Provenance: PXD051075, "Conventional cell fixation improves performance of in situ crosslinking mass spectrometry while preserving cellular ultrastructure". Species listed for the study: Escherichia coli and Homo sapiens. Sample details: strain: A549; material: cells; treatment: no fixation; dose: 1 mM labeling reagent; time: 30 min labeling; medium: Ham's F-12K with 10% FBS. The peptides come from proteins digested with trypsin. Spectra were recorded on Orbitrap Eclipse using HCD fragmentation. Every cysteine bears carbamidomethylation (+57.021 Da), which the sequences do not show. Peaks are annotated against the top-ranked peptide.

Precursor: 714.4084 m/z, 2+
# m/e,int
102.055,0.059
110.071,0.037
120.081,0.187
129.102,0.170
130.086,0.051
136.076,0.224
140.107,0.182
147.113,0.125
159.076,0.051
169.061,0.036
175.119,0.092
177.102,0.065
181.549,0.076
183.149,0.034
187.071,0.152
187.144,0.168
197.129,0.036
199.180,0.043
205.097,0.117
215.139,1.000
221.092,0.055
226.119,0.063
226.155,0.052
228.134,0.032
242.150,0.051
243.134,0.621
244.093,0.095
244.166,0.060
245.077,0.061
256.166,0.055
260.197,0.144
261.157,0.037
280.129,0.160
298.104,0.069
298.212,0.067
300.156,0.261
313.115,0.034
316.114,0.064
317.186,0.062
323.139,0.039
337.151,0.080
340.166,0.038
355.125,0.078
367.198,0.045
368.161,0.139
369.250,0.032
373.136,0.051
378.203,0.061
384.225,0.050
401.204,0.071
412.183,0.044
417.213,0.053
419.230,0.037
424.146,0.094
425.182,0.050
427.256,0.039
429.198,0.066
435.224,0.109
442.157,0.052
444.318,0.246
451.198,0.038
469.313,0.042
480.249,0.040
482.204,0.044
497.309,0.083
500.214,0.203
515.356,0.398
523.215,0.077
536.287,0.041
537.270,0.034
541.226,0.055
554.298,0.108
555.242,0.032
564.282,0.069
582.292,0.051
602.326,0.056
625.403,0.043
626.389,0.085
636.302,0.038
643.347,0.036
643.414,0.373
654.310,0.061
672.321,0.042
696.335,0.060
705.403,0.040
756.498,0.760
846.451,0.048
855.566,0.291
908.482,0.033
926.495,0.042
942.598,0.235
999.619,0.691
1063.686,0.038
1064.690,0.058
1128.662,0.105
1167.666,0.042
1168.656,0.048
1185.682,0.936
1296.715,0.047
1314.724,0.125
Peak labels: 147.113 y1 +K, 260.197 y2 +L, 444.318 y3 +K[Propionyl], 515.356 y4 +A, 643.414 y5 +Q, 756.498 y6 +L, 855.566 y7 +V, 942.598 y8 +S, 999.619 y9 +G, 1128.662 y10 +E, 1185.682 y11 +G, 1314.724 y12 +E, 243.134 b2 +IE, 300.156 b3 +G, 429.198 b4 +E, 672.321 b7 +GSV, 129.102 y1-H2O, 130.086 y1-NH3, 626.389 y5-NH3, 1167.666 y11-H2O, 1168.656 y11-NH3, 1296.715 y12-H2O, 555.242 b6-H2O, 654.310 b7-H2O, 215.139 a2, 401.204 a4, 705.403 precursor-H2O++, 159.076 int(EG-CO), 169.061 int(EG-H2O), 187.071 int(EG), 242.150 int(LQ), 244.093 int(GEG), 256.166 int(AK[Propionyl]), 298.104 int(EGE-H2O), 298.212 int(K[Propionyl]L), 316.114 int(EGE), 369.250 int(AK[Propionyl]L), 373.136 int(EGEG), 384.225 int(QAK[Propionyl]), 497.309 int(LQAK[Propionyl]), 102.055 immonium E
Peptide matches:
1. IEGEGSVLQAK[Propionyl]LK - 90%
Mods: propionylation on K11
Error: -0.6 ppm
Organism: Homo sapiens
Residues the ladder does not order: none